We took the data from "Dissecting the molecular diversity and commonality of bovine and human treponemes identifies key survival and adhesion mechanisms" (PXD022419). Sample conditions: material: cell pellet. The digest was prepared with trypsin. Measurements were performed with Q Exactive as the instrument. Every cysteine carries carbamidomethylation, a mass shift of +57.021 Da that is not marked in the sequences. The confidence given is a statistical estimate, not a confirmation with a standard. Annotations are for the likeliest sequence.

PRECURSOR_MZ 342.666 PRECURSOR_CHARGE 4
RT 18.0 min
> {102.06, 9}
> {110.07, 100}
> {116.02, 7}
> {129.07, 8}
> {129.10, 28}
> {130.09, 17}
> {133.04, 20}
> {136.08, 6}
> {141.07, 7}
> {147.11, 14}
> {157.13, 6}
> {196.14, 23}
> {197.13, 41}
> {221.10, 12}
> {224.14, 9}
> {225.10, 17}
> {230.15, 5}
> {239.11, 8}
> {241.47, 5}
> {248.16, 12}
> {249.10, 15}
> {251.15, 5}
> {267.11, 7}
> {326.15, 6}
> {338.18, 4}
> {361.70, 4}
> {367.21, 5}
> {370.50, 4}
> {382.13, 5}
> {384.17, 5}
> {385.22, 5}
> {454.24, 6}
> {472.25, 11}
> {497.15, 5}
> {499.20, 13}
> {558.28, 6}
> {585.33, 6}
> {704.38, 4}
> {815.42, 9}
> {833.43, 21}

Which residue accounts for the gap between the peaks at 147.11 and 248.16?
A residue mass of 101.05, that of threonine (T), matches the observed gap of 101.05.

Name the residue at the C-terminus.
That is lysine (K).

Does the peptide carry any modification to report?
Negative.

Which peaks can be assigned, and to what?
102.06 = imm. E; 110.07 = imm. H; 129.10 = y(1)-H2O; 130.09 = y(1)-NH3; 133.04 = imm. C(cam); 147.11 = y(1); 221.10 = HT-H2O internal; 224.14 = b(2)-H2O; 225.10 = SH internal; 230.15 = y(2)-H2O; 239.11 = HT internal; 241.47 = y(6)+++; 248.16 = y(2); 249.10 = EH-H2O internal; 251.15 = HL internal; 267.11 = EH internal; 326.15 = SHT internal; 338.18 = HLS internal; 361.70 = y(6)++; 367.21 = y(3)-H2O; 382.13 = DEH internal; 384.17 = b(3)-H2O; 385.22 = y(3); 454.24 = y(4)-H2O; 472.25 = y(4); 499.20 = b(4)-H2O; 585.33 = y(5); 704.38 = y(6)-H2O; 833.43 = y(7)-H2O

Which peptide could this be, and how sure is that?
QLCDEHLSHTK (99%)

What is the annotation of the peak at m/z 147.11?
m/z 147.11, ion y(1), the last residue (K), charge 1+.

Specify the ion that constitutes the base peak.
mz=110.07; ion=imm. H; description=the immonium ion of histidine